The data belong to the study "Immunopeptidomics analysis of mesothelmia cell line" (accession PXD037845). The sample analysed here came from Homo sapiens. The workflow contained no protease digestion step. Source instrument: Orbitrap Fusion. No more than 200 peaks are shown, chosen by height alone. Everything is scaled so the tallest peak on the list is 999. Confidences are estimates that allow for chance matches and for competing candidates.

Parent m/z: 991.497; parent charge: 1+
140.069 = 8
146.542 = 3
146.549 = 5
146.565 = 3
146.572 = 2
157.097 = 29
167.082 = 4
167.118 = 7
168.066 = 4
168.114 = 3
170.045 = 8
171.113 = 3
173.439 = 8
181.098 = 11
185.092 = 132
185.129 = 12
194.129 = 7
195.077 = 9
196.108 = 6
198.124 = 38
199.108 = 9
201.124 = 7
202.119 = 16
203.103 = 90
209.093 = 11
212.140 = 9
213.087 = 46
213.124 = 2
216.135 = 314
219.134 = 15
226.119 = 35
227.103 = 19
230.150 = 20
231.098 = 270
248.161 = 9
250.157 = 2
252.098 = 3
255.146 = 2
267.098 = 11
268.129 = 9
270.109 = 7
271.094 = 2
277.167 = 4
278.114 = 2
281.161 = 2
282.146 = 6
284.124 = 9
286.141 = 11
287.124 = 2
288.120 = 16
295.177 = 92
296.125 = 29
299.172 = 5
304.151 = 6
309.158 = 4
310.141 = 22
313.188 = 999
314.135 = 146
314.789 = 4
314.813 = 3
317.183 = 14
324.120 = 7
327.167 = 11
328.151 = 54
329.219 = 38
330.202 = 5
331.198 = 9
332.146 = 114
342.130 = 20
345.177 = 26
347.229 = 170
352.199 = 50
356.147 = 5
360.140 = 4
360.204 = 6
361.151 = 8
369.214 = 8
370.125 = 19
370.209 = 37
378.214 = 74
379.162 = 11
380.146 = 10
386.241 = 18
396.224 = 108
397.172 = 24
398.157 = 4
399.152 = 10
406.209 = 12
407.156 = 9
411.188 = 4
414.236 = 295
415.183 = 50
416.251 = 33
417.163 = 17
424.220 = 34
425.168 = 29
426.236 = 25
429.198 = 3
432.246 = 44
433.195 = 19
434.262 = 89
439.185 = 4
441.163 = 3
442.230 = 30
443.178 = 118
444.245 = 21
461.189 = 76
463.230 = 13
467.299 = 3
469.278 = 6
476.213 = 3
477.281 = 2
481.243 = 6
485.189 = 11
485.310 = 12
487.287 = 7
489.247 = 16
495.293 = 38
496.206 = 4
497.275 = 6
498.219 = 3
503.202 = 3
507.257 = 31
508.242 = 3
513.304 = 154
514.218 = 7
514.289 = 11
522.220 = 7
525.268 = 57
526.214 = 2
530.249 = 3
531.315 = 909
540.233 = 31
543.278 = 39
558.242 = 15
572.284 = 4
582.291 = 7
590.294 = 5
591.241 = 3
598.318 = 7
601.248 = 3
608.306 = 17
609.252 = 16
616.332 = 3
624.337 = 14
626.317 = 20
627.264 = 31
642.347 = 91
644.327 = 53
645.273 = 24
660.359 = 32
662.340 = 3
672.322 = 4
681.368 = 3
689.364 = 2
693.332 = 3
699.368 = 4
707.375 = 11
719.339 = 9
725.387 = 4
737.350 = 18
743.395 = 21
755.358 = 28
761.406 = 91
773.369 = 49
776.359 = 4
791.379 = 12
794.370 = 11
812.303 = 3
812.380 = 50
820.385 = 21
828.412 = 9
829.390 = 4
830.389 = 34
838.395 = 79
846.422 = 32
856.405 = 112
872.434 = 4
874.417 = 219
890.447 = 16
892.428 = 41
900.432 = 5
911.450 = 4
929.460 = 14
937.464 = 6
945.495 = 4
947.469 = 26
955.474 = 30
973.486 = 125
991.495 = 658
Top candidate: TETEPSKTV
Estimated confidence: 0.99
Modifications: none
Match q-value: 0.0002
Protein: Proliferation marker protein Ki-67 (MKI67, P46013)
Organism: Homo sapiens
Measured neutral mass: 990.490 Da
Peak identities:
m/z 157.097: PS-CO internal
m/z 167.082: PS-H2O internal
m/z 185.092: PS internal
m/z 198.124: SK-H2O internal
m/z 199.108: EP-CO internal
m/z 201.124: y2-H2O
m/z 203.103: a2
m/z 209.093: EP-H2O internal
m/z 212.140: KT-H2O internal
m/z 216.135: SK internal
m/z 219.134: y2
m/z 227.103: EP internal
m/z 230.150: KT internal
m/z 231.098: b2
m/z 295.177: PSK-H2O internal
m/z 296.125: EPS-H2O internal
m/z 299.172: SKT-H2O internal
m/z 304.151: a3
m/z 310.141: TEP-H2O internal
m/z 313.188: PSK internal
m/z 314.135: EPS internal
m/z 317.183: SKT internal
m/z 328.151: TEP internal
m/z 329.219: y3-H2O
m/z 332.146: b3
m/z 342.130: ETE-H2O internal
m/z 347.229: y3
m/z 360.140: ETE internal
m/z 414.236: PSKT internal
m/z 415.183: TEPS internal
m/z 416.251: y4-H2O
m/z 433.195: a4
m/z 434.262: y4
m/z 442.230: EPSK internal
m/z 443.178: b4-H2O
m/z 461.189: b4
m/z 513.304: y5-H2O
m/z 514.289: y5-NH3
m/z 530.249: a5
m/z 531.315: y5
m/z 540.233: b5-H2O
m/z 558.242: b5
m/z 627.264: b6-H2O
m/z 642.347: y6-H2O
m/z 645.273: b6
m/z 660.359: y6
m/z 743.395: y7-H2O
m/z 755.358: b7-H2O
m/z 761.406: y7
m/z 773.369: b7
m/z 846.422: a8
m/z 856.405: b8-H2O
m/z 872.434: y8-H2O
m/z 874.417: b8
m/z 890.447: y8
m/z 973.486: parent-H2O
m/z 991.495: parent